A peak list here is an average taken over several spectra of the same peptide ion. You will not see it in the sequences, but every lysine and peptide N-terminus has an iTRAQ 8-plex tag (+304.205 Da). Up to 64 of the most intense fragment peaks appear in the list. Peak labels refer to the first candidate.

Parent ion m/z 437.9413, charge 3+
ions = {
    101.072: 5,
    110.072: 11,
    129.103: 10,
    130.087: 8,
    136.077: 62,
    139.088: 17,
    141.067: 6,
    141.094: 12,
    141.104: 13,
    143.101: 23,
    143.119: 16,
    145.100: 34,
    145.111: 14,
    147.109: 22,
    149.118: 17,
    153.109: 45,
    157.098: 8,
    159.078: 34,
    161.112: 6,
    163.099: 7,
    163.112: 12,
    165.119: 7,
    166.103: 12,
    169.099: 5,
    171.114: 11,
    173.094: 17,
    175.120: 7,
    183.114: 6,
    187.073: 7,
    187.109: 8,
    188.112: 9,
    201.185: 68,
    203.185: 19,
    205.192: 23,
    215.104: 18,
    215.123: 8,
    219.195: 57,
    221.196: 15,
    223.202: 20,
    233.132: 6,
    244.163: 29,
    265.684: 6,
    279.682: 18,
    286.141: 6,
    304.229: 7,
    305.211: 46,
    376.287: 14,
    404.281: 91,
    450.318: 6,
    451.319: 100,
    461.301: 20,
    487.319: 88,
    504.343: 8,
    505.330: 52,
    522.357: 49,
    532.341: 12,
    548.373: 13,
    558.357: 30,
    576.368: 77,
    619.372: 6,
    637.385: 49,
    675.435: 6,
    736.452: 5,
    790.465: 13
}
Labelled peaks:
* 451.319 = y1 +K
* 522.357 = y2 +A
* 637.385 = y3 +D
* 736.452 = y4 +V
* 404.281 = b1 +V
* 505.330 = b2 +T
* 576.368 = b3 +A
* 675.435 = b4 +V
* 790.465 = b5 +D
* 504.343 = y2-H2O
* 619.372 = y3-H2O
* 487.319 = b2-H2O
* 558.357 = b3-H2O
* 376.287 = a1
* 548.373 = a3
* 143.119 = internal AV-CO
* 145.100 = internal TA-CO
* 159.078 = internal DA-CO
* 171.114 = internal AV
* 173.094 = internal TA
* 187.073 = internal DA
* 187.109 = internal VD-CO
* 215.104 = internal VD
* 286.141 = internal AVD
* 305.211 = cleaved tag
Candidate: VTAVDAK
Probability: 99%
Matched intensity: 55%
Protein: Small ribosomal subunit protein bS1 (rpsA, P0AG67)

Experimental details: Sample source (organism): Escherichia coli. Ion dissociation was performed by HCD.